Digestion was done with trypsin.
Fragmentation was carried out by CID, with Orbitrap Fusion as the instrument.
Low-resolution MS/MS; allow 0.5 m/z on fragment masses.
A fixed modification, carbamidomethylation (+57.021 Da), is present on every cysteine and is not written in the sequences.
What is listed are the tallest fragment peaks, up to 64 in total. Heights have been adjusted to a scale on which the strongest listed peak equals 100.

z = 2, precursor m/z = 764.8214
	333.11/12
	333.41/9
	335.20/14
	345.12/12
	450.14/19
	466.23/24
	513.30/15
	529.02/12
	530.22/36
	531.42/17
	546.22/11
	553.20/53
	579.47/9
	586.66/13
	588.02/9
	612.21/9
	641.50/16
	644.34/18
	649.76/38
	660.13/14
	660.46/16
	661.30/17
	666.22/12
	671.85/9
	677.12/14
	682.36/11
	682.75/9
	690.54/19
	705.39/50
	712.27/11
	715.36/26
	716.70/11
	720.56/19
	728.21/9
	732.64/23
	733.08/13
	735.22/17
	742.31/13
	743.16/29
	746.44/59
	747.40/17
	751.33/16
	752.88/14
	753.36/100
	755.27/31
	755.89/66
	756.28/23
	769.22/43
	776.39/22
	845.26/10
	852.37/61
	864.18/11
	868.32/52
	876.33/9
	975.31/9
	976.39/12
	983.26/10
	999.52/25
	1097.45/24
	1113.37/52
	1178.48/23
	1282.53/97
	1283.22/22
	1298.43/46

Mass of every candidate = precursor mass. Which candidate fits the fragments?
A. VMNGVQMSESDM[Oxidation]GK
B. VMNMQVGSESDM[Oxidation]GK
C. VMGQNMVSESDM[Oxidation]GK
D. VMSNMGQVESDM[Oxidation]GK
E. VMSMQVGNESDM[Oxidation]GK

Answer: C

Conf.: secure
Fragment matches:
ion	m/z
y_4	466.23
y_5	553.20
y_6	682.36
y_7	769.22
y_8	868.32
y_9	999.52
y_10	1113.37
y_12	1298.43
y_12++	649.76
y_13++	715.36
b_5	530.22
b_6	661.30
b_9	976.39
b_11	1178.48
y_3-H2O	333.11
b_5-NH3	513.30
b_6-NH3	644.34
b_7-H2O	742.31
prec-H2O++	755.89
b_5 13C	531.42